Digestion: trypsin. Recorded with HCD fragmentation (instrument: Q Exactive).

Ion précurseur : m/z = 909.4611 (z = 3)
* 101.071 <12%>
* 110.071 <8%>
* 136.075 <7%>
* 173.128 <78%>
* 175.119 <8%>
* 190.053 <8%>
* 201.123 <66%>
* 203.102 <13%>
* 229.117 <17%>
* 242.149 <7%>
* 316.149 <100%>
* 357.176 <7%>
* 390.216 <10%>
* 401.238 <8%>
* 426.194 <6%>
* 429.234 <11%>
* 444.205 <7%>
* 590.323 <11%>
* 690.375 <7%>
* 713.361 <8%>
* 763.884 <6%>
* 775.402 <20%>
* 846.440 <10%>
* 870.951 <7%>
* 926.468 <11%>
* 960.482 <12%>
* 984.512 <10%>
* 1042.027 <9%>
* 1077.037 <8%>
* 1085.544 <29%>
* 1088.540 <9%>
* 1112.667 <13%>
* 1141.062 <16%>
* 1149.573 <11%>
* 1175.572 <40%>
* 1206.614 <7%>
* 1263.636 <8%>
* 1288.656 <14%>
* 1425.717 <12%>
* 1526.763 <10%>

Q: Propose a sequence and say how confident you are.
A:
  SLDLQSDVQTLTHISQNAGQSLGSAR (prob. 0.99)

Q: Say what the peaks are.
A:
| m/z | ion |
|---|---|
| 101.071 | immonium Q |
| 110.071 | immonium H |
| 173.128 | a2 |
| 175.119 | y1 |
| 201.123 | b2 |
| 229.117 | int(LD) |
| 242.149 | int(LQ) |
| 316.149 | b3 |
| 357.176 | int(DLQ) |
| 401.238 | a4 |
| 429.234 | b4 |
| 444.205 | int(DLQS) |
| 590.323 | y6 |
| 713.361 | y14^2 |
| 763.884 | y15^2 |
| 775.402 | y8 |
| 846.440 | y9 |
| 870.951 | y17^2 |
| 926.468 | y18-17^2 |
| 960.482 | y10 |
| 984.512 | y19^2 |
| 1042.027 | y20^2 |
| 1077.037 | y21-17^2 |
| 1085.544 | y21^2 |
| 1088.540 | y11 |
| 1141.062 | y22-17^2 |
| 1149.573 | y22^2 |
| 1175.572 | y12 |
| 1263.636 | y24^2 |
| 1288.656 | y13 |
| 1425.717 | y14 |
| 1526.763 | y15 |

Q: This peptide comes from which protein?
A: Protein bicaudal D (BicD, P16568), residues 465 to 490; it is shared, with other genes numbering 1.

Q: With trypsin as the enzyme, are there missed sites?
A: No, none.

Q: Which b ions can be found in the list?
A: b2, b3 and b4.